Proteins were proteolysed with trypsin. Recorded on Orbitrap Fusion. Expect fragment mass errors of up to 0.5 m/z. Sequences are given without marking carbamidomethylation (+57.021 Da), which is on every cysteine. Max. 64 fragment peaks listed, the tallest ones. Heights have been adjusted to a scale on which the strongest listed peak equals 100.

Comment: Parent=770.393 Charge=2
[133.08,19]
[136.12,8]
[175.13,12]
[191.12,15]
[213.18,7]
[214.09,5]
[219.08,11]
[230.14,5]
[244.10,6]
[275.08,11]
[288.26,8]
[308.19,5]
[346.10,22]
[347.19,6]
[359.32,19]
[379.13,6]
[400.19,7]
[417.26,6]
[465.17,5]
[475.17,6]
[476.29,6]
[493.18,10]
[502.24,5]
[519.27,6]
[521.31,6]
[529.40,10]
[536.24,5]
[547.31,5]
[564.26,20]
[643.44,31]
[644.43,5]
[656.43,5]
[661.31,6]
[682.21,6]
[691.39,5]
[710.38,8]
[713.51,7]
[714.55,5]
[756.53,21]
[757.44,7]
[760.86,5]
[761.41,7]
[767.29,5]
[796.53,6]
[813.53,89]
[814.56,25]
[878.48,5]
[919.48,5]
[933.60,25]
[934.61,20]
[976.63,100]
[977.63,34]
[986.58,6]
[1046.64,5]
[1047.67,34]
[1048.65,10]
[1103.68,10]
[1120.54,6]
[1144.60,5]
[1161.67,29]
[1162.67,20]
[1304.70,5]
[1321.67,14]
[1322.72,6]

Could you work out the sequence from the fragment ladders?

The neutral mass is 1538.771 Da for the 2+ precursor at m/z 770.393.

The y series is read from the C-terminus and starts from water plus a proton (19.018):
y1 175.13: +156.11 = R
y2 288.26: +113.13 = L/I
y3 359.32: +71.06 = A
y5 529.40: +170.08 = a gap that fits A + V, or G + L/I (order open)
y6 643.44: +114.04 = N
y7 756.53: +113.09 = L/I
y8 813.53: +57.00 = G
y9 976.63: +163.10 = Y
y10 1047.67: +71.04 = A
y11 1161.67: +114.00 = N
y12 1321.67: +160.00 = C(+57.02)
Remainder from the last y ion to MH+: 218.11 = a gap that fits A + F, or A + M(+15.99), or M + S (order open)

Beginning at a proton (1.007), read the b ions from the N-terminus:
b2 219.08: +218.07 = a gap that fits A + F, or A + M(+15.99), or M + S (order open)
b3 379.13: +160.05 = C(+57.02)
b4 493.18: +114.05 = N
b5 564.26: +71.08 = A

Putting the steps together: (218.07 Da)CNAYGLN(170.08 Da)ALR. This is not a full sequence. Each L may be isoleucine.

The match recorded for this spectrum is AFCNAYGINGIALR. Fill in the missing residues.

AF accounts for the 218.07 gap (calc. 218.106).
GI accounts for the 170.08 gap (calc. 170.106).
Total: 1538.766 Da calculated, 1538.771 Da from the precursor.

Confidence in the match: 99%
Explained peaks: 136.12 immonium Y | 175.13 y1 | 191.12 a2 | 219.08 b2 | 288.26 y2 | 359.32 y3 | 379.13 b3 | 465.17 a4 | 475.17 b4-H2O | 476.29 b4-NH3 | 493.18 b4 | 529.40 y5 | 536.24 a5 | 547.31 b5-NH3 | 564.26 b5 | 643.44 y6 | 644.43 y6 isotope | 661.31 y12 2+ | 710.38 b6-NH3 | 756.53 y7 | 757.44 y7 isotope | 761.41 precursor-H2O 2+ | 767.29 b7-NH3 | 796.53 y8-NH3 | 813.53 y8 | 814.56 y8 isotope | 976.63 y9 | 977.63 y9 isotope | 1047.67 y10 | 1048.65 y10 isotope | 1144.60 y11-NH3 | 1161.67 y11 | 1162.67 y11 isotope | 1304.70 y12-NH3 | 1321.67 y12 | 1322.72 y12 isotope